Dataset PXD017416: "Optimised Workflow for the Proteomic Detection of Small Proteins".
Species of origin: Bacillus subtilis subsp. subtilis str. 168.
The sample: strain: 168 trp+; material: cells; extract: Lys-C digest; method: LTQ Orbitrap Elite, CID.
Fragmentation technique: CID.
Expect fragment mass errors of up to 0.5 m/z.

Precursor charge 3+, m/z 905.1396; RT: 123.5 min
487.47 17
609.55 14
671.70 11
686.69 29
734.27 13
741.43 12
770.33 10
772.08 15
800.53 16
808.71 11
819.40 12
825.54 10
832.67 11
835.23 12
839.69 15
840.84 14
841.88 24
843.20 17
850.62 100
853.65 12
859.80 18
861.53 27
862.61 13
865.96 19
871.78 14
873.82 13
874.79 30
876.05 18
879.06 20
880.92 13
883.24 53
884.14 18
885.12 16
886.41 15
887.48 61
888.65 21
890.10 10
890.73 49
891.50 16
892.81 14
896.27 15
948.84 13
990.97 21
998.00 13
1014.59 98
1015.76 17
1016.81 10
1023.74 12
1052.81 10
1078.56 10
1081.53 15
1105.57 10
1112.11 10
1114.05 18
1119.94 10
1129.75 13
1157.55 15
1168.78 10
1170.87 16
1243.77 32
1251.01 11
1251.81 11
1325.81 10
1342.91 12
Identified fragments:
| m/z | ion |
|---|---|
| 487.47 | y4 |
| 686.69 | b13++ |
| 800.53 | y7 |
| 850.62 | b16++ or y15++ |
| 887.48 | a9 |
| 1014.59 | b10 or y9 |
| 1078.56 | b20++ |
| 1114.05 | b21++ |
| 1129.75 | y10 |
| 1170.87 | b22++ |
| 1243.77 | y11 |
| 1325.81 | y12-NH3 |
| 1342.91 | y12 |
Top candidate: AQAAC(+57.02)REAGVPFIVNDDVELALNLK
Match probability: 0.90
Molecular formula: C118H193N33O38S
Calculated mass: 2712.3905 Da
Mass error: +2.4 ppm
Explained intensity: 35%
Backbone bonds with an ion: 7 of 24
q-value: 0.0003
Organism: Bacillus subtilis
Order not shown by the fragments: A1-I13, D16-V18, E19-L20, N23-K25